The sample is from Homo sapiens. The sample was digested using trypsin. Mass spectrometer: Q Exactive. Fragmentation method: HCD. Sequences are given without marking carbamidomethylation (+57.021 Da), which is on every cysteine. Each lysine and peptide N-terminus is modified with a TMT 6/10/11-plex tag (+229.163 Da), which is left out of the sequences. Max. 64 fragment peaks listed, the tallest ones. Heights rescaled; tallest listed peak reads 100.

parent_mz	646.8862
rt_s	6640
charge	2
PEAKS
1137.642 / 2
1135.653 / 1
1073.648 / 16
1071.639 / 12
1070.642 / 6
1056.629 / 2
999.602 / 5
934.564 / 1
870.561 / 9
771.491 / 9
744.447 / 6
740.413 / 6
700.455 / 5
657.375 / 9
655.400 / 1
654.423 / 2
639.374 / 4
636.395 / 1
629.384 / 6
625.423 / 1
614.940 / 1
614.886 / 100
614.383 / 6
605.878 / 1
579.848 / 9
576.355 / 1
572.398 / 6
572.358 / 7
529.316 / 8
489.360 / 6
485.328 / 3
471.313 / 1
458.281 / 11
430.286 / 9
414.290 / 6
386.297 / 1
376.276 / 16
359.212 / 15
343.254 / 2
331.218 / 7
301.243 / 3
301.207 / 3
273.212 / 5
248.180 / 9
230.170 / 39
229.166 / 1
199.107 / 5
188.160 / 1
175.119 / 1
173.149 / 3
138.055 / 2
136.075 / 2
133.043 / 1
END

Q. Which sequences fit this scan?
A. EVAQM(+15.99)LK (99%)

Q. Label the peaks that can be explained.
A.
y1 376.276
y2 489.360
y3 636.395
y6 934.564
b1 359.212
b2 458.281
b3 529.316
b4 657.375
y3-CH4SO 572.398
y4-CH4SO 700.455
y5-CH4SO 771.491
y6-CH4SO 870.561
b5-CH4SO 740.413
a1 331.218
a2 430.286
a4 629.384
precursor-CH4SO++ 614.886
intact tag 230.170

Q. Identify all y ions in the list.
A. y1, y2, y3 and y6.

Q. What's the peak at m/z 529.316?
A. m/z 529.316 is b3: the first 3 residues (EVA), charge 1+.

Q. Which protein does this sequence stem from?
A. Tensin-1 (TNS1, Q9HBL0), residues 167 to 173.

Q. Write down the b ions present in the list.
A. b1, b2, b3 and b4.